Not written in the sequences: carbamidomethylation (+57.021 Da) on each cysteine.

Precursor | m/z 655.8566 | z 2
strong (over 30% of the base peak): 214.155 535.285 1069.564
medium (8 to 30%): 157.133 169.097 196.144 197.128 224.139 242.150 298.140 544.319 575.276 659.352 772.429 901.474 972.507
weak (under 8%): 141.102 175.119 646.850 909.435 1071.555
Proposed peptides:
* QLPAELDNALAR (0.99)
Modifications: none; Formula: C56H95N17O19; Monoisotopic mass: 1309.6990 Da; Precursor mass error: -0.3 ppm; Bonds covered: 7 of 11; Observed mass: 1309.699 Da; Stretches of unproven order: Q1-L2, N8-A11
Ions assigned: 141.102 is internal PA-CO; 169.097 is internal PA; 175.119 is y1; 214.155 is a2; 224.139 is b2-H2O; 242.150 is b2; 298.140 is internal PAE; 535.285 is y10^2; 544.319 is y5; 646.850 is precursor-H2O^2; 659.352 is y6; 772.429 is y7; 901.474 is y8; 972.507 is y9; 1069.564 is y10

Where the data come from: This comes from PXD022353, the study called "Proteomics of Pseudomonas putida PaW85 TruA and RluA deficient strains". This one is from Pseudomonas putida KT2440. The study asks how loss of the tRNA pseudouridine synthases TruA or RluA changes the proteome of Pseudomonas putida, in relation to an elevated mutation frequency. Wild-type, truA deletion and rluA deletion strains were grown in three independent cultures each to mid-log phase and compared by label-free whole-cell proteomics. The proteins were cleaved with trypsin. Spectra from LTQ Orbitrap XL.